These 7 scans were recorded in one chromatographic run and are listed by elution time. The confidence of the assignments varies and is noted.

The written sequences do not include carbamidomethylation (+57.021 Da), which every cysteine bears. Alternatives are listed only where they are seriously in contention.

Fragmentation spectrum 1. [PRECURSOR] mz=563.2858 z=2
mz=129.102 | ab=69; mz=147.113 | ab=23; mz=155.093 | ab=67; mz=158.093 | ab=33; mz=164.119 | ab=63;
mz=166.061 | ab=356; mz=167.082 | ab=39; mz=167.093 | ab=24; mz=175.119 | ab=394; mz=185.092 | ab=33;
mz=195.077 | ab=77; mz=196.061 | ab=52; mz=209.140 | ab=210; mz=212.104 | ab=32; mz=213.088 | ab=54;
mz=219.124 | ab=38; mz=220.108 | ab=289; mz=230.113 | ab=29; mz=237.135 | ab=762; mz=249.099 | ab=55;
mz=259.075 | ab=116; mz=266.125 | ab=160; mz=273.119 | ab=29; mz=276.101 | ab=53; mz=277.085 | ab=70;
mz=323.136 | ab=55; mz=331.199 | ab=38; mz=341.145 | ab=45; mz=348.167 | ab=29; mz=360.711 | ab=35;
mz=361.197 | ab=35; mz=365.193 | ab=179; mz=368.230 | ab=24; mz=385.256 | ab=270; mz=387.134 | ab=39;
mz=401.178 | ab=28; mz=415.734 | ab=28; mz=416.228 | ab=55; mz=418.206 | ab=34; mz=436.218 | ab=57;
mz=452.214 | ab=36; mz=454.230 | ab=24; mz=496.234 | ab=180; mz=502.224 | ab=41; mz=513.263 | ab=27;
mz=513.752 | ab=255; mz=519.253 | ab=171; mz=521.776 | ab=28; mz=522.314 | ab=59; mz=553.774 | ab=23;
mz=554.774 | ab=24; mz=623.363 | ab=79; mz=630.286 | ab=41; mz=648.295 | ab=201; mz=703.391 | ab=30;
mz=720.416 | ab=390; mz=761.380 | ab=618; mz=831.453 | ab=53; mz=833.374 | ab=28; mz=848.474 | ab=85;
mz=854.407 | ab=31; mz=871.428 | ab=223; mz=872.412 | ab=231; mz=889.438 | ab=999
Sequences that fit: {"VHQLETQN[Deamidated]R": "very strong"}
Explained peaks:
  889.438 y7
  237.135 b2
  761.380 y6
  175.119 y1
  513.752 y8(2+)
  872.412 y7-NH3
  871.428 y7-H2O
  209.140 a2
  648.295 y5
  365.193 b3
  519.253 y4
  266.125 internal HQ
  436.218 y7-H2O(2+)
  630.286 y5-H2O
  502.224 y4-NH3
  219.124 b2-H2O
  418.206 y3
  158.093 y1-NH3
  212.104 internal TQ-H2O
  348.167 b3-NH3
  273.119 y2-NH3
  230.113 internal TQ
  401.178 y3-NH3
  554.774 precursor-NH3(2+)

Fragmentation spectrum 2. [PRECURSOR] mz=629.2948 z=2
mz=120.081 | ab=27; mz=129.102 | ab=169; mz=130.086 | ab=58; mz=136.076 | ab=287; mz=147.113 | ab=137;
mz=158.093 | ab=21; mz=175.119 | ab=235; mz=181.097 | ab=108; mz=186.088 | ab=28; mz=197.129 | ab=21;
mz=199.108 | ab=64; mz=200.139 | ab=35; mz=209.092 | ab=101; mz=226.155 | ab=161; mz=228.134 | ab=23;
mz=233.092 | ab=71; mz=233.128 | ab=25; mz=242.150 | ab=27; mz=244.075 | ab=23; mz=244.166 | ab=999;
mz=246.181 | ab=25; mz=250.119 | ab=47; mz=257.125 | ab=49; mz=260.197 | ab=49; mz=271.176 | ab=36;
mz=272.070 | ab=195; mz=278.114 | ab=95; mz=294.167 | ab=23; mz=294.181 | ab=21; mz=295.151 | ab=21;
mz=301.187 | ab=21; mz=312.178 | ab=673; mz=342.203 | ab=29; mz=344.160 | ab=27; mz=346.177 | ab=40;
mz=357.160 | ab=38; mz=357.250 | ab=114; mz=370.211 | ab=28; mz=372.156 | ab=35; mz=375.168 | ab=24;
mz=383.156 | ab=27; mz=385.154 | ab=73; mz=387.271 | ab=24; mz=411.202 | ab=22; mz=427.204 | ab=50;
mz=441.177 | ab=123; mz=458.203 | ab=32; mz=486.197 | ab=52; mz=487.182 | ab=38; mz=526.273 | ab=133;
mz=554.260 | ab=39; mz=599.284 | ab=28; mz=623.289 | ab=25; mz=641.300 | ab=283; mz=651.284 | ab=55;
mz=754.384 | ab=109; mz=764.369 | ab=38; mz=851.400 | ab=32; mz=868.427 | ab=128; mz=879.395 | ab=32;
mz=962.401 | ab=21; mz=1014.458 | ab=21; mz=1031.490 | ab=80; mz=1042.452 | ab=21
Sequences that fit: {"EPYNIDVDHR": "very strong"}
Explained peaks:
  312.178 y2
  136.076 immonium Y
  641.300 y5
  175.119 y1
  526.273 y4
  868.427 y7
  754.384 y6
  209.092 b2-H2O
  278.114 internal YN
  1031.490 y8
  199.108 a2
  486.197 b4-H2O
  427.204 y3
  250.119 internal YN-CO
  487.182 b4-NH3
  200.139 internal NI-CO
  372.156 b3-H2O
  851.400 y7-NH3
  599.284 b5-H2O
  623.289 y5-H2O
  375.168 internal PYN
  294.167 y2-H2O
  228.134 internal NI
  158.093 y1-NH3
  295.151 y2-NH3
  1014.458 y8-NH3

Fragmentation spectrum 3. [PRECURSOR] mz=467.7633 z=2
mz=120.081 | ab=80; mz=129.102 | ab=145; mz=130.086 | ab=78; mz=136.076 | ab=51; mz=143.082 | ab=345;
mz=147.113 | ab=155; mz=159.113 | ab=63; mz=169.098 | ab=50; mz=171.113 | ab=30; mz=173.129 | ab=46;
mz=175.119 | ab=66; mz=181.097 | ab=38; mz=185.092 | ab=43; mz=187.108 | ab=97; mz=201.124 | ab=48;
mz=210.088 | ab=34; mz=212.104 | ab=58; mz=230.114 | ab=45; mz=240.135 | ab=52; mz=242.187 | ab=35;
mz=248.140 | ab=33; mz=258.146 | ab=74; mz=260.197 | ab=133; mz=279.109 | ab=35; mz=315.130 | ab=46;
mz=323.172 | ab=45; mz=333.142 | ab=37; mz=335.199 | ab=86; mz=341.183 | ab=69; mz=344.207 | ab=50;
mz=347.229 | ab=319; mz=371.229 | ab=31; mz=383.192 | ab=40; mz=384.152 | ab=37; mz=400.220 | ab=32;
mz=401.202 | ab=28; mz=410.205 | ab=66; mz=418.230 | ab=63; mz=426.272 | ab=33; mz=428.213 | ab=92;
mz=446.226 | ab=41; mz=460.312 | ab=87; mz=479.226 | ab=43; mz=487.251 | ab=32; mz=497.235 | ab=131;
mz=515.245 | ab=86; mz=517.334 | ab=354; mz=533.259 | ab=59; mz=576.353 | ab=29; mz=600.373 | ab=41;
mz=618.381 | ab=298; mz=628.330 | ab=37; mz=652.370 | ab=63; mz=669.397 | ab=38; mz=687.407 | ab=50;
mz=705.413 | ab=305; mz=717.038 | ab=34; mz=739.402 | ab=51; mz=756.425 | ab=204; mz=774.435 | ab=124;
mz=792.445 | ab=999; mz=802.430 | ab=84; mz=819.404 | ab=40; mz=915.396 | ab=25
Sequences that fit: {"[Carbamyl]-VSSTGLSLK": "very strong"}
Explained peaks:
  792.445 y8
  517.334 y5
  143.082 b1
  347.229 y3
  705.413 y7
  618.381 y6
  147.113 y1
  129.102 y1-H2O
  260.197 y2
  774.435 y8-H2O
  460.312 y4
  130.086 y1-NH3
  258.146 internal GLS
  212.104 b2-H2O
  240.135 internal GLS-H2O
  687.407 y7-H2O
  344.207 y7-H2O(2+)
  201.124 internal LS
  173.129 internal LS-CO
  230.114 b2
  600.373 y6-H2O
  333.142 internal SSTG
  242.187 y2-H2O
  371.229 internal GLSL
  171.113 internal GL

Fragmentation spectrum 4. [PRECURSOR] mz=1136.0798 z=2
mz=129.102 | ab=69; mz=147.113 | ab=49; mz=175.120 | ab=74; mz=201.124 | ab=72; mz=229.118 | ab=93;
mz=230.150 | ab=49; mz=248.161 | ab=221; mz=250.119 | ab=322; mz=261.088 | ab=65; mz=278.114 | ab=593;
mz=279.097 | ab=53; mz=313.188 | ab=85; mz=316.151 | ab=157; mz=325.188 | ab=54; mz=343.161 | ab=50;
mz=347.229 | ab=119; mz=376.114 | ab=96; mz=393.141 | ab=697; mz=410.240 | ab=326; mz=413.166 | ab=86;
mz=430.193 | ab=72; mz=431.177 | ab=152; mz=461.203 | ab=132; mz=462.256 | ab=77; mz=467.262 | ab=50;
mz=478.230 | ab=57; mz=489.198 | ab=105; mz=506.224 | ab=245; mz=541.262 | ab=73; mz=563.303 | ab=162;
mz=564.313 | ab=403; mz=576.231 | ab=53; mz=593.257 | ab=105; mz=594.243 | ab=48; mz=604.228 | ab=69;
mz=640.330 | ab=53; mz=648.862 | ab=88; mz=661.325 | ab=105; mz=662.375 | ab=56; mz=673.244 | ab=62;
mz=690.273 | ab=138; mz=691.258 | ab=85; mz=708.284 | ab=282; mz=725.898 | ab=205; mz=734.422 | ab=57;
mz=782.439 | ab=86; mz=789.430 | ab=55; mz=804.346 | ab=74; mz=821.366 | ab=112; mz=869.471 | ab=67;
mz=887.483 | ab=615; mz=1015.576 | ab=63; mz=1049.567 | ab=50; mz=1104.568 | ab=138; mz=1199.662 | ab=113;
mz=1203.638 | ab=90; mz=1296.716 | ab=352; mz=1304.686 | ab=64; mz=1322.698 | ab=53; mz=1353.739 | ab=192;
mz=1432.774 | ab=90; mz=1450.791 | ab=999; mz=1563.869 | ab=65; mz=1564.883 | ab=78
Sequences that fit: {"NYDLSDLPGPPSKPQVTDVTK": "very strong"}
Explained peaks:
  1450.791 y14
  393.141 b3
  887.483 y8
  278.114 b2
  564.313 internal PGPPSK
  1296.716 y12
  410.240 internal PPSK
  250.119 a2
  708.284 b6
  506.224 b4
  248.161 y2
  725.898 y14(2+)
  1353.739 y13
  563.303 y5
  316.151 internal DLS
  431.177 internal DLSD
  690.273 b6-H2O
  347.229 y3
  1199.662 y11
  821.366 b7
  489.198 b4-NH3
  593.257 b5
  376.114 b3-NH3
  229.118 internal DL
  1432.774 y14-H2O
  648.862 y12(2+)
  782.439 y15(2+)
  691.258 b6-NH3
  313.188 internal PSK
  1564.883 y15 13C
  462.256 y4
  804.346 b7-NH3
  541.262 internal PQVTD
  201.124 internal LS
  129.102 y1-H2O
  869.471 y8-H2O
  1563.869 y15
  261.088 b2-NH3
  1015.576 y9
  478.230 a4
  662.375 y6
  325.188 internal PQV
  640.330 internal PQVTDV
  279.097 internal YD
  576.231 b5-NH3
  147.113 y1
  230.150 y2-H2O

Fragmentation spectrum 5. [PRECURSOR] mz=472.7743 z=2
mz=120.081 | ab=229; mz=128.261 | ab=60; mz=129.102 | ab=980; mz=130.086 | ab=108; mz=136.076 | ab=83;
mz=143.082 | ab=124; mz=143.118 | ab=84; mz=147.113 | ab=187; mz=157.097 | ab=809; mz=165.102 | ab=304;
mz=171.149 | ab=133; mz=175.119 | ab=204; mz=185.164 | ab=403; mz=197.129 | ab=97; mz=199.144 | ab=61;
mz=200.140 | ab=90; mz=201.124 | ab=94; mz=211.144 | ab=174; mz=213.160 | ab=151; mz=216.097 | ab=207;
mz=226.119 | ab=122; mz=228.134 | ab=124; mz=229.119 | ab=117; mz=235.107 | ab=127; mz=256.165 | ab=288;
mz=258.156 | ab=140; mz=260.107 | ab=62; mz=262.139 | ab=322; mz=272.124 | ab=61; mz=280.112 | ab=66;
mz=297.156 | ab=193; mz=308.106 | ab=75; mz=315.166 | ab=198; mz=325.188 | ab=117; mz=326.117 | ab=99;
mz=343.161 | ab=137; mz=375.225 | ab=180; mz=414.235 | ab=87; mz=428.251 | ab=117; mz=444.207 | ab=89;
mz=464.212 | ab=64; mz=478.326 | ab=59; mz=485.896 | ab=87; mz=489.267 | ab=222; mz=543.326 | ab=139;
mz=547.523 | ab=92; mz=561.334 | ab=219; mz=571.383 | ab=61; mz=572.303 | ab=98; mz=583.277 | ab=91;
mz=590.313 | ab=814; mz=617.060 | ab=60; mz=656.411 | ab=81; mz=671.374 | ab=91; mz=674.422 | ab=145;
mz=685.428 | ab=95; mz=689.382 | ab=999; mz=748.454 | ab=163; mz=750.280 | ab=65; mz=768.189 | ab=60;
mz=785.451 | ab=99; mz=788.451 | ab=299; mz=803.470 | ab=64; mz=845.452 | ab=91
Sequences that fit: {"[Carbamyl]-LVVTNLDK": "very strong"}
Explained peaks:
  689.382 y6
  129.102 a1
  590.313 y5
  157.097 b1
  262.139 y2
  788.451 y7
  256.165 b2
  489.267 y4
  216.097 internal TN
  315.166 internal VTN
  297.156 internal VTN-H2O
  147.113 y1
  375.225 y3
  343.161 internal NLD
  171.149 internal VV-CO
  228.134 internal NL
  229.119 internal LD
  428.251 internal VTNL
  130.086 y1-NH3
  572.303 y5-H2O
  201.124 internal VT
  671.374 y6-H2O
  200.140 internal NL-CO
  444.207 internal TNLD
  414.235 internal VVTN
  199.144 internal VV

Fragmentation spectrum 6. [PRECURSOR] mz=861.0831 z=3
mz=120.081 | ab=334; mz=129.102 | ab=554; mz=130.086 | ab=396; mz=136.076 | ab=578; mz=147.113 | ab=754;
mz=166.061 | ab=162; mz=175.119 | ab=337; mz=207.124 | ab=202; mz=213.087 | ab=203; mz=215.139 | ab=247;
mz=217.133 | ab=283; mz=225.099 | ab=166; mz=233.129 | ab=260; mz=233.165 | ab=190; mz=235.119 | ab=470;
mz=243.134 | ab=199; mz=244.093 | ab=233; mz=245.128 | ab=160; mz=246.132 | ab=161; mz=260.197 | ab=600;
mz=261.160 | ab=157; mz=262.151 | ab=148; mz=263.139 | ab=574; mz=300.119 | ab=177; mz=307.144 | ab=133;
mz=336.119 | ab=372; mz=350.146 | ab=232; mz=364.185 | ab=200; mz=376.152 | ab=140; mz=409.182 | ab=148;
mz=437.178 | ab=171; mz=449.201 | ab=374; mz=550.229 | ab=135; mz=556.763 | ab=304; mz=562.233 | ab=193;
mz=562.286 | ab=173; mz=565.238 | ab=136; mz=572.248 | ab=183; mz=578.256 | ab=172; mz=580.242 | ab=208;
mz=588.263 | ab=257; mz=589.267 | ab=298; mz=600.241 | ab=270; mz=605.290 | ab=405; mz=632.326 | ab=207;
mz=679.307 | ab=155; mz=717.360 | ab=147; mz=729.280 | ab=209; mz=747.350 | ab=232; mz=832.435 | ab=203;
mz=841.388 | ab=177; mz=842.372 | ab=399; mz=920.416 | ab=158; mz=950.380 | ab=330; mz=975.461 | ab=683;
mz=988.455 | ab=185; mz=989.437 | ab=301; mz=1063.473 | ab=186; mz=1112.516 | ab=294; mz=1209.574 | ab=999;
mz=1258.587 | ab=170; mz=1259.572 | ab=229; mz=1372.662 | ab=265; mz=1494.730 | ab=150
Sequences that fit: {"YPDSHQ[Deamidated]LFVGNLPHDIDENELK": "weak", "YPDSHQLFVGNLPHDIDENELK picked at isotope +1": "very weak", "YPDSHQLFVGN[Deamidated]LPHDIDENELK": "very weak"}
Explained peaks for the leading candidate:
  1209.574 y10
  147.113 y1
  975.461 y8
  260.197 y2
  136.076 immonium Y
  129.102 y1-H2O
  235.119 internal PH
  605.290 y10(2+)
  842.372 b7
  130.086 y1-NH3
  120.081 immonium F
  556.763 y9(2+)
  989.437 b8
  1112.516 y9
  600.241 b5
  1372.662 b12
  233.129 a2
  215.139 internal Q[Deamidated]L-CO
  244.093 internal EN
  350.146 internal PHD
  747.350 y6
  1259.572 b11
  729.280 b6
  632.326 y5
  213.087 internal PD
  207.124 internal PH-CO
  243.134 internal Q[Deamidated]L
  233.165 internal LF-CO
  572.248 a5
  300.119 internal PDS
  578.256 internal PHDID
  437.178 internal PDSH
  225.099 internal SH
  261.160 internal LF
  679.307 internal PDSHQ[Deamidated]L
  376.152 b3

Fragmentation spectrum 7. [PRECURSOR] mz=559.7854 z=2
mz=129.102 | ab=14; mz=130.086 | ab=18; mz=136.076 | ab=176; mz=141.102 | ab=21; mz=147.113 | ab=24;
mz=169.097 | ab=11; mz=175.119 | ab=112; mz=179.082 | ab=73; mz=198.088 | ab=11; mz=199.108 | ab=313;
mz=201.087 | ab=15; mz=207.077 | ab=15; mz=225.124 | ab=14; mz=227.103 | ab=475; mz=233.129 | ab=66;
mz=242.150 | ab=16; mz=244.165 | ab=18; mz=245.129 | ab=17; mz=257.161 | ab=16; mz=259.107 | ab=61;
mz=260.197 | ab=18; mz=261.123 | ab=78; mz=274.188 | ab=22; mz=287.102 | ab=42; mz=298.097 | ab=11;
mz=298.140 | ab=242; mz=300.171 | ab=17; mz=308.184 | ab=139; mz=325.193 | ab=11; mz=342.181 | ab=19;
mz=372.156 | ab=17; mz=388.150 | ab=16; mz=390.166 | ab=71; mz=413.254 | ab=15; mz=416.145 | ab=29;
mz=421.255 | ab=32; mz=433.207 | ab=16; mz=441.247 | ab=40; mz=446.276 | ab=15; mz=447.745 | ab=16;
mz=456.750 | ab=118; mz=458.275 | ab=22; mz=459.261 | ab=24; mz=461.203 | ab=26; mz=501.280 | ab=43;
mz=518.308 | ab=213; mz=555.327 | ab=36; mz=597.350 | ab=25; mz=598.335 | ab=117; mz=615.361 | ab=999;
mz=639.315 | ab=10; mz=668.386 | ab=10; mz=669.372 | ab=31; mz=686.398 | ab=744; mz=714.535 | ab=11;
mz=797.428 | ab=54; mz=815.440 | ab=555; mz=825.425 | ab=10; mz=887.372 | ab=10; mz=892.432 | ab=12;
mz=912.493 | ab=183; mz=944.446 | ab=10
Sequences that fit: {"[Carbamyl]-YPEAPPFVR": "very strong"}
Explained peaks:
  615.361 y5
  686.398 y6
  815.440 y7
  227.103 internal PE
  199.108 internal PE-CO
  298.140 internal PEA
  518.308 y4
  912.493 y8
  136.076 immonium Y
  308.184 y5(2+)
  456.750 y8(2+)
  598.335 y5-NH3
  175.119 y1
  179.082 a1
  797.428 y7-H2O
  501.280 y4-NH3
  441.247 internal PPFV
  421.255 y3
  669.372 y6-NH3
  274.188 y2
  141.102 internal AP-CO
  342.181 internal PPF
  245.129 internal PF
  257.161 y2-NH3
  447.745 y8-H2O(2+)
  201.087 internal EA
  207.077 b1
  169.097 internal AP
  944.446 b8
  639.315 internal PEAPPF

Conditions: The origin of the sample is Homo sapiens. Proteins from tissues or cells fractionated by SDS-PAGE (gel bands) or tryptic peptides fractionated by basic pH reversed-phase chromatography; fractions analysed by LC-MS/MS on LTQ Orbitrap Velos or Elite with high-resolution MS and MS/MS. Recorded for this sample: clinical group: histologically normal; time: fetal; material: brain; extract: basic reversed-phase peptide fractionation; method: basic reversed-phase fractionation, LTQ Orbitrap Elite; fraction: 06. Protease for the digest: trypsin. Peptide fragmentation: HCD.